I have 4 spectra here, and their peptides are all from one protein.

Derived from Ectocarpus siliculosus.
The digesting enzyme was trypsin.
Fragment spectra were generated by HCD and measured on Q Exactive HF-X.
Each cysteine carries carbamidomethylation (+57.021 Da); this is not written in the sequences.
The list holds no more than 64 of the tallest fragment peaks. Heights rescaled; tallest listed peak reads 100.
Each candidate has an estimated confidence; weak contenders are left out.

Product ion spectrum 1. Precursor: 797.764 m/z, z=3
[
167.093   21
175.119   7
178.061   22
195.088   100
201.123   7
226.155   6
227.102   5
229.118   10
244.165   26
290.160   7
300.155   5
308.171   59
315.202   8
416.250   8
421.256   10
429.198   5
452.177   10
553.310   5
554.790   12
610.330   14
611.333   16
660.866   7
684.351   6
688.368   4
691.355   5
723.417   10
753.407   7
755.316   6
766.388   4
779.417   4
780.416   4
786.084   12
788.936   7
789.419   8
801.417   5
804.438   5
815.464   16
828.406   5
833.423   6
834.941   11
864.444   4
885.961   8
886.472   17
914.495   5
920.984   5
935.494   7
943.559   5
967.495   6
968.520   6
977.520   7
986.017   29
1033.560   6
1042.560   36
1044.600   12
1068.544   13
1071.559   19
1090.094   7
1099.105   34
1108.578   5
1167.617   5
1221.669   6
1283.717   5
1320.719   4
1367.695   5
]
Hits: {"GHLLTVTRDDLVGQYIGHTAPK": "99%"}
Fragment assignments:
- a(2), 167.093
- b(2), 195.088
- internal TV, 201.123
- y(2)-H2O, 226.155
- y(2), 244.165
- b(3)-H2O, 290.160
- b(3), 308.171
- y(3), 315.202
- y(4), 416.250
- b(4), 421.256
- y(5), 553.310
- b(10) 2+, 554.790
- y(6), 610.330
- b(11) 2+, 611.333
- b(12) 2+, 660.866
- y(13)-NH3 2+, 691.355
- y(7), 723.417
- b(14) 2+, 753.407
- b(15) 2+, 834.941
- y(16) 2+, 885.961
- y(8), 886.472
- y(17) 2+, 935.494
- y(18) 2+, 986.017
- y(19)-H2O 2+, 1033.560
- y(19) 2+, 1042.560
- y(10), 1071.559
- y(20)-H2O 2+, 1090.094
- y(20) 2+, 1099.105
- b(10), 1108.578
- b(11), 1221.669
- y(12), 1283.717
- b(12), 1320.719
Probably co-isolated: VEAEVTYLSDKWR, charge 2, m/z 798.41; its peaks: y(1) 175.119, b(2) 229.118, b(3) 300.155, b(4) 429.198, y(6) 804.438, y(7) 967.495, y(8) 1068.544, y(9) 1167.617, y(11) 1367.695

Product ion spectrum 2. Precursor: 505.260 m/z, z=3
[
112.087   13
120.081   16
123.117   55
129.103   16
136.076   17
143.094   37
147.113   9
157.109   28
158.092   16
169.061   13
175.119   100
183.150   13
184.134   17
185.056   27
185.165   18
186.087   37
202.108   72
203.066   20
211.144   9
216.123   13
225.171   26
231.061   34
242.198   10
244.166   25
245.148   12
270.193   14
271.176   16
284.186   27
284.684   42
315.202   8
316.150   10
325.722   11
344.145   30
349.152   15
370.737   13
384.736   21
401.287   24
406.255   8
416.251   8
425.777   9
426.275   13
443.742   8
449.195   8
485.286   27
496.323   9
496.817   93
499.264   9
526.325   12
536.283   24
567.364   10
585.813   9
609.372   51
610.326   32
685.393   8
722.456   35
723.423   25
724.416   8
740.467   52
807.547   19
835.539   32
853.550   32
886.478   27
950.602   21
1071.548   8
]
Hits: {"DDLVGQYIGHTAPK": "99%"}
Fragment assignments:
- y(1)-H2O, 129.103
- Imm-Y, 136.076
- y(1), 147.113
- a(2), 203.066
- b(2), 231.061
- y(2), 244.166
- y(3), 315.202
- a(3), 316.150
- b(3), 344.145
- internal GQY, 349.152
- y(4), 416.251
- y(8) 2+, 443.742
- y(10) 2+, 536.283
- y(11) 2+, 585.813
- y(6), 610.326
- y(8), 886.478
Probably co-isolated: RLPLEILR, charge 2, m/z 505.33; its peaks: y(1) 175.119, b(2) 270.193, y(3) 401.287, b(5) 609.372, b(6) 722.456, y(6) 740.467, b(7) 835.539, y(7) 853.550

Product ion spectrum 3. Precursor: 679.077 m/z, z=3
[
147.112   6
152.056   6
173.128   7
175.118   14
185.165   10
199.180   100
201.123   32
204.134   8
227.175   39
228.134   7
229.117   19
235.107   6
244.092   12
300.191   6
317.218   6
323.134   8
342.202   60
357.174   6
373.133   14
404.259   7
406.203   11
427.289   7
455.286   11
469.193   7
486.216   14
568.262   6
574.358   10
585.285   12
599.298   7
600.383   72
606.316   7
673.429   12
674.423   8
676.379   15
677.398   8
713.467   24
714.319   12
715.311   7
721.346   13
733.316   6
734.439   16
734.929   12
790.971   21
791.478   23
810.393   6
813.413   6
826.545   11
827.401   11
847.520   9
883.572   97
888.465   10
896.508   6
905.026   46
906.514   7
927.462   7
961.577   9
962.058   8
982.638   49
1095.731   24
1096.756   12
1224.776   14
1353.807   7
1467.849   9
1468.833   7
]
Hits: {"IIDILNEELVGLLPVKTR": "99%"}
Fragment assignments:
- y(1), 175.118
- a(2), 199.180
- internal ID-CO, 201.123
- b(2), 227.175
- internal LN, 228.134
- internal ID, 229.117
- internal NE, 244.092
- b(3), 342.202
- internal LNE, 357.174
- internal NEE, 373.133
- y(3), 404.259
- a(4), 427.289
- b(4), 455.286
- internal LNEE, 486.216
- y(5), 600.383
- y(6), 713.467
- y(13) 2+, 734.439
- y(14) 2+, 790.971
- y(14) 2+ iso1, 791.478
- y(7), 826.545
- y(15) 2+, 847.520
- y(8), 883.572
- y(16)-NH3 2+, 896.508
- y(16) 2+, 905.026
- y(17) 2+, 961.577
- y(9), 982.638
- y(10), 1095.731
- y(11), 1224.776
- y(12), 1353.807
- y(13), 1467.849

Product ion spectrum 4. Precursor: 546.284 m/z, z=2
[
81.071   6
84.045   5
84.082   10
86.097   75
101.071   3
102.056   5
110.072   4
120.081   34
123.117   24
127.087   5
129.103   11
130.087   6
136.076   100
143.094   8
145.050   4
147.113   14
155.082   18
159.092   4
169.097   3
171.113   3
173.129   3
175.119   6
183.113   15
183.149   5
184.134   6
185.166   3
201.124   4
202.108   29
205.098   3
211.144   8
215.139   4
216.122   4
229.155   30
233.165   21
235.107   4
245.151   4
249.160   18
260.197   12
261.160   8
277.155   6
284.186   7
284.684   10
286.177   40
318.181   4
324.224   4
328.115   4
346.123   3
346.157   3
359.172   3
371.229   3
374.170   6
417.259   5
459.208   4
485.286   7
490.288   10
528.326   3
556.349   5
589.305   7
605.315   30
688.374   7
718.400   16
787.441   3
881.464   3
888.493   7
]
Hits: {"[Gln->pyro-Glu]-QVYLDTEIK": "99%"}
Fragment assignments:
- a(1), 84.045
- Imm-K-NH3, 84.082
- Imm-L/I, 86.097
- Imm-Q, 101.071
- Imm-E, 102.056
- y(1)-H2O, 129.103
- y(1)-NH3, 130.087
- Imm-Y, 136.076
- y(1), 147.113
- a(2), 183.113
- internal YL-CO, 249.160
- y(2), 260.197
- internal YL, 277.155
- internal DTE-H2O, 328.115
- internal DTE, 346.123
- y(3)-H2O, 371.229
- b(3), 374.170
- internal LDTE, 459.208
- y(4), 490.288
- y(5), 605.315
- y(6), 718.400
- y(7), 881.464
Probably co-isolated: IFGFTALTVVGDGKGR, charge 3, m/z 546.64; its peaks: y(1) 175.119, b(2) 261.160, b(3) 318.181, y(4) 417.259, y(6) 589.305, y(7) 688.374, y(8) 787.441, y(9) 888.493

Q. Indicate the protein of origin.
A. CbbX (cbbX, D1J7C8).

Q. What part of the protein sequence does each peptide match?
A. QVYLDTEIK (22-30), IIDILNEELVGLLPVKTR (32-49), GHLLTVTRDDLVGQYIGHTAPK (107-128), DDLVGQYIGHTAPK (115-128).

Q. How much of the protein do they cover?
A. The covered part amounts to 49 of 303 residues (16%).